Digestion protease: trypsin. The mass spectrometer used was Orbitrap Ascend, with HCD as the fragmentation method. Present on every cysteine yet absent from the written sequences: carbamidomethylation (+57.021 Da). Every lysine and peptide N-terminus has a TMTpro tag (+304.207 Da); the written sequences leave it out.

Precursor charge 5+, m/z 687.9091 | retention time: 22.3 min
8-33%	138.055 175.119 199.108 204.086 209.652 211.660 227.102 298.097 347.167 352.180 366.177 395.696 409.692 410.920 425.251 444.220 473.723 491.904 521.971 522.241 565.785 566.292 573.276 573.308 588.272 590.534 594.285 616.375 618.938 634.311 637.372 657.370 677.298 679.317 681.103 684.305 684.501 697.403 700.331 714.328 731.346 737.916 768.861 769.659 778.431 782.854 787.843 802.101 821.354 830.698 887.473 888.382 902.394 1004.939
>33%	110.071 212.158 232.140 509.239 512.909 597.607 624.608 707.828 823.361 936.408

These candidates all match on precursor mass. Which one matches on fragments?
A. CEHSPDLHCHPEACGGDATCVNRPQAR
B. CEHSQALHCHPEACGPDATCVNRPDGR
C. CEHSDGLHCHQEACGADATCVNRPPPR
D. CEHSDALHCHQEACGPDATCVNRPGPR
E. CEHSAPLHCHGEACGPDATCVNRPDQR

B fits best. A count of matched b and y ions gives 6 for A, 26 for B, 7 for C, 6 for D and 9 for E.

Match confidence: 99%
Fragment ions:
mz,ion
110.071,immonium H
175.119,y1
199.108,int. PE-CO
227.102,int. PE
232.140,y2
298.097,int. HC
347.167,y3
366.177,b3^2
409.692,b4^2
444.220,y4
473.723,b5^2
509.239,b6^2
522.241,b10^3
565.785,b7^2
566.292,a2
573.276,y10^2
594.285,b2
597.607,b12^3
624.608,y17^3
634.311,b8^2
679.317,y12^2
684.305,parent-H2O^5
684.501,parent-NH3^5
707.828,y13^2
714.328,b9^2
731.346,b3
782.854,b10^2
787.843,y14^2
823.361,y15^2
830.698,y22^3
902.394,y24^3
936.408,y17^2
1004.939,y18^2